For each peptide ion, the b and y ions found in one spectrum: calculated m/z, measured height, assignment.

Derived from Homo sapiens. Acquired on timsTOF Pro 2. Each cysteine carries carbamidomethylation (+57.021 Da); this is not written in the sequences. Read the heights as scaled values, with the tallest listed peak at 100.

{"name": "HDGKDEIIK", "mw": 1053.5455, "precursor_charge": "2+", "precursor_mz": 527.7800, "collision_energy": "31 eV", "Mz": [253.093,260.197,438.210,502.324,553.237,617.350,682.279,745.445,795.363,802.467,908.447,917.494], "I": [79.4,39.2,52.9,66.7,72.6,60.8,48.0,67.6,23.5,39.2,100.0,76.5], "assignment": ["b2","y2","b4","y4","b5","y5","b6","y6","b7","y7","b8","y8"]}

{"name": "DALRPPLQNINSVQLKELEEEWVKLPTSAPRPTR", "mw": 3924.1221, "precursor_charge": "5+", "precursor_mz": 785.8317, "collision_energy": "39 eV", "Mz": [456.257,491.775,503.277,548.317,553.309,612.365,661.899,754.938,763.446,784.442,891.505,982.543,1005.548,1069.566,1080.095,1133.613,1351.711], "I": [62.6,54.8,64.4,39.1,40.0,100.0,60.9,68.7,45.2,23.5,47.8,50.4,41.7,51.3,51.3,40.9,61.7], "assignment": ["b4","y9(2+)","b9(2+)","y10(2+)","b5","y11(2+)","y12(2+)","y13(2+)","b7","y7","b8","y9","b9","y18(2+)","b19(2+)","y19(2+)","b23(2+)"]}

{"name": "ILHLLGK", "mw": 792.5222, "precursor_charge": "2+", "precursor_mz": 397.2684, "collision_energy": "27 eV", "Mz": [204.134,317.218,364.234,430.302,477.318,567.361,647.424,680.445], "I": [38.3,31.5,100.0,50.6,43.2,98.8,29.6,50.6], "assignment": ["y2","y3","b3","y4","b4","y5","b6","y6"]}

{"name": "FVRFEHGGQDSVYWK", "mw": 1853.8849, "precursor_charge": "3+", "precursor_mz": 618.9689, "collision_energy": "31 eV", "Mz": [298.166,333.192,408.711,465.733,496.255,587.275,588.775,630.791,679.356,680.326,682.356,761.857,797.383,816.415,854.416,854.897,873.437,925.441,982.463,1039.484,1359.644], "I": [15.2,22.0,44.3,20.6,26.3,39.2,20.9,54.7,23.3,100.0,13.2,66.2,38.2,23.6,31.4,20.9,14.2,15.9,21.3,22.3,32.4], "assignment": ["y4(2+)","y2","b6(2+)","b8(2+)","y3","b10(2+)","y10(2+)","b11(2+)","b5","b12(2+)","y5","b13(2+)","y6","b6","y14(2+)","b14(2+)","b7","y7","y8","y9","b12"]}

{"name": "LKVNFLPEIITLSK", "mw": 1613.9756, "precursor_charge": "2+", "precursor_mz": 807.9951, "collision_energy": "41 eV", "Mz": [242.186,341.255,347.229,448.277,455.298,561.361,602.366,674.445,715.450,803.487,812.503,900.540,941.545,1013.624,1054.630,1160.693,1268.761,1274.735,1373.804,1381.845,1468.877], "I": [75.0,56.2,75.0,57.3,58.3,83.3,53.1,90.6,100.0,88.5,26.0,74.0,70.8,67.7,46.9,60.4,53.1,42.7,77.1,38.5,10.4], "assignment": ["b2","b3","y3","y4","b4","y5","b5","y6","b6","y7","b7","y8","b8","y9","b9","y10","b11","y11","y12","b12","b13"]}

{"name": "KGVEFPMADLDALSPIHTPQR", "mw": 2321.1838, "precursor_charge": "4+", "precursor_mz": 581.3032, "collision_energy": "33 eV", "Mz": [285.192,400.230,424.741,501.278,560.317,561.303,617.831,638.337,658.356,789.396,848.474,860.433,935.506,975.460], "I": [7.8,52.6,62.9,62.9,88.8,69.8,97.4,55.2,68.1,56.9,62.9,50.0,100.0,39.6], "assignment": ["b3","y3","y7(2+)","y4","y10(2+)","b5","y11(2+)","y5","b6","b7","y7","b8","y8","b9"]}

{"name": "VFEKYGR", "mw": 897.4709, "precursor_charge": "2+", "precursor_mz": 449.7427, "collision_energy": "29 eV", "Mz": [395.204,504.282,523.299,652.341,799.410], "I": [33.5,28.2,100.0,47.9,33.5], "assignment": ["y3","b4","y4","y5","y6"]}

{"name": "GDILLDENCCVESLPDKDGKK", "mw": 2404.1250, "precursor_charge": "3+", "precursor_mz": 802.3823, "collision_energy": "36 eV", "Mz": [286.140,332.229,399.224,447.256,450.761,494.277,512.308,575.351,627.335,688.348,756.377,787.431,825.385,889.906,900.515,947.419,987.547,1003.962,1060.504,1117.046,1289.550], "I": [44.4,18.3,57.2,70.6,55.6,51.7,83.3,38.9,43.3,41.1,12.2,18.9,81.7,47.2,26.1,100.0,27.2,37.8,46.7,76.1,6.1], "assignment": ["b3","y3","b4","y4","y8(2+)","y9(2+)","b5","y5","b6","y12(2+)","b7","y7","y14(2+)","y15(2+)","y8","y16(2+)","y9","y17(2+)","y18(2+)","y19(2+)","b11"]}

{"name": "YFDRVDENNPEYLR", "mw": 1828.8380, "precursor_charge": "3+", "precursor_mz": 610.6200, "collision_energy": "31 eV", "Mz": [339.184,398.685,451.266,463.206,520.228,580.309,677.362,681.336,760.360,791.405,796.362,833.895,905.448,925.405,1039.448,1153.491], "I": [62.9,94.1,62.2,74.1,42.2,38.5,53.3,19.3,60.7,59.3,8.1,85.9,100.0,6.7,34.1,34.1], "assignment": ["y5(2+)","b6(2+)","y3","b7(2+)","b8(2+)","y4","y5","b5","y12(2+)","y6","b6","y13(2+)","y7","b7","b8","b9"]}

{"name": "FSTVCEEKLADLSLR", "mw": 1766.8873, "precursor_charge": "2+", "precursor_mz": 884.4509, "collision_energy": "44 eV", "Mz": [488.319,674.383,724.297,787.467,1173.647,1280.583,1333.678], "I": [58.4,85.4,78.7,51.7,100.0,57.3,70.8], "assignment": ["y4","y6","b6","y7","y10","b11","y11"]}

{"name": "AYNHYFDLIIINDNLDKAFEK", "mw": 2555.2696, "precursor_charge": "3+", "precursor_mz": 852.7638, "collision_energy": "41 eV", "Mz": [486.210,494.261,597.293,622.356,625.814,649.273,653.836,737.383,796.341,853.912,911.368,1024.452,1036.041,1079.537,1104.570,1137.536,1161.592,1193.580,1306.664,1363.704], "I": [81.0,39.7,100.0,47.6,61.1,52.4,64.3,69.8,57.1,51.6,19.8,38.1,69.0,49.2,42.1,42.8,56.3,76.2,9.5,44.4], "assignment": ["b4","y4","y10(2+)","y5","b10(2+)","b5","y11(2+)","y6","b6","b14(2+)","b7","b8","y17(2+)","y9","y18(2+)","b9","y19(2+)","y10","y11","b11"]}